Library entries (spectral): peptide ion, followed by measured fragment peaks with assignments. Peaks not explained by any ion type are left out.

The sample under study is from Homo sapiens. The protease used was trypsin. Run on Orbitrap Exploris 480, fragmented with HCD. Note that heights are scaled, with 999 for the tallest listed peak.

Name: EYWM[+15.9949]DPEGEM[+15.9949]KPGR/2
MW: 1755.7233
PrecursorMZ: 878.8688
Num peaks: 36
136.076 57 imm(Y)
159.091 999 imm(W)
175.119 88 y1
263.069 83 M[+15.9949]D internal
265.118 242 a2
275.102 70 b2-18
293.113 164 b2
329.193 648 y3
334.124 76 WM[+15.9949] internal
350.151 39 YW internal
449.148 277 WM[+15.9949]D internal
457.287 99 y4
461.181 247 b3-18
476.745 90 y9-64^2+
479.193 119 b3
508.744 300 y9^2+
540.325 69 y5-64
566.259 34 y10^2+
604.324 69 y5
607.775 72 y11-64^2+
639.775 60 y11^2+
700.817 175 y12-64^2+
726.390 110 y7-64
732.815 129 y12^2+
790.385 170 y7
846.867 172 p-64^2+
919.428 59 y8
952.484 699 y9-64
998.475 53 y9-18
1016.482 930 y9
1067.511 168 y10-64
1131.508 268 y10
1214.547 188 y11-64
1278.542 92 y11
1400.621 39 y12-64
1464.627 24 y12
Confidence: secure